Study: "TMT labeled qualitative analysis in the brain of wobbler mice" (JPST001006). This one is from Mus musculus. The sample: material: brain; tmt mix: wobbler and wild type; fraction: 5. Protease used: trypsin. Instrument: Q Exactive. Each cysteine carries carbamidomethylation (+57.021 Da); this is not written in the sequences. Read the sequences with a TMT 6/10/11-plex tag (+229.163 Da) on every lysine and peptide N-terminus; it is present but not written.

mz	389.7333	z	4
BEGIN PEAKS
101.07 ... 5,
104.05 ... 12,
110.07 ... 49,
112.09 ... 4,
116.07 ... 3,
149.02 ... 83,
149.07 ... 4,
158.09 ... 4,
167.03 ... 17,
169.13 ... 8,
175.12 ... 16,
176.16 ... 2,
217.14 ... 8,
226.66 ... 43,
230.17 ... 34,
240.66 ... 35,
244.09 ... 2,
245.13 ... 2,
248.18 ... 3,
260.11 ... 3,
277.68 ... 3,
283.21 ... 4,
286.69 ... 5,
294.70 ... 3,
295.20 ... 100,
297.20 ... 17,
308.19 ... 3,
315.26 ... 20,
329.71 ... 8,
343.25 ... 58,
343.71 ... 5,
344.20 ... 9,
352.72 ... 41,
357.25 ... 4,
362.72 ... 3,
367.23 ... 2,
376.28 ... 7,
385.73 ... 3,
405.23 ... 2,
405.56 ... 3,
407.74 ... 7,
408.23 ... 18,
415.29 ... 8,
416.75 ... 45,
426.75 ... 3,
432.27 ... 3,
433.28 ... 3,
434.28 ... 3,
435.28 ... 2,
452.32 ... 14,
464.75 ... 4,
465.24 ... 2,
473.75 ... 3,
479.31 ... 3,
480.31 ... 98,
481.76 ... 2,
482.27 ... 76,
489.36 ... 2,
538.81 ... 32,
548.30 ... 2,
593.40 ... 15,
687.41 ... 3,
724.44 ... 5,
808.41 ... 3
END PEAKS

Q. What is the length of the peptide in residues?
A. 9 residues in total.

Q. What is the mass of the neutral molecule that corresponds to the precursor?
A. By the relation M = (m/z − 1.00728) × 4, M is 1554.904 Da.

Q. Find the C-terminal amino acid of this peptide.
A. R, that is, arginine.

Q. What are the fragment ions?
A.
101.07	imm(Q)
104.05	imm(M)
110.07	imm(H)
112.09	imm(R-NH3)
158.09	y_1-NH3
175.12	y_1
217.14	int(LM-CO)
230.17	whole tag
240.66	b_2++
244.09	int(QN[Deamidated])
245.13	int(LM)
260.11	int(MQ)
286.69	y_3-NH3++
295.20	y_3++
297.20	b_3++
315.26	a_1
343.25	b_1
344.20	y_4-NH3++
352.72	y_4++
362.72	b_4++
405.23	y_8+++
405.56	y_8+++ iso1
408.23	y_5-NH3++
415.29	int(GK)
416.75	y_5++
426.75	b_5++
452.32	a_2
473.75	y_6-NH3++
480.31	b_2
482.27	y_6++
538.81	y_7++
593.40	b_3
687.41	y_4-NH3
724.44	b_4

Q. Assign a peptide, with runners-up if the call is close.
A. IHLMQN[Deamidated]GKR (99%)

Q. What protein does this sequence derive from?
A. Synaptotagmin-1 (Syt1, P46096), residues 314 to 322 (shared; other genes: 1).

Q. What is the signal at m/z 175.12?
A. The ion at m/z 175.12 is y_1, corresponding to the last residue (R), charge 1+.

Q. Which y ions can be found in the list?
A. y1, y3, y4, y5, y6, y7 and y8.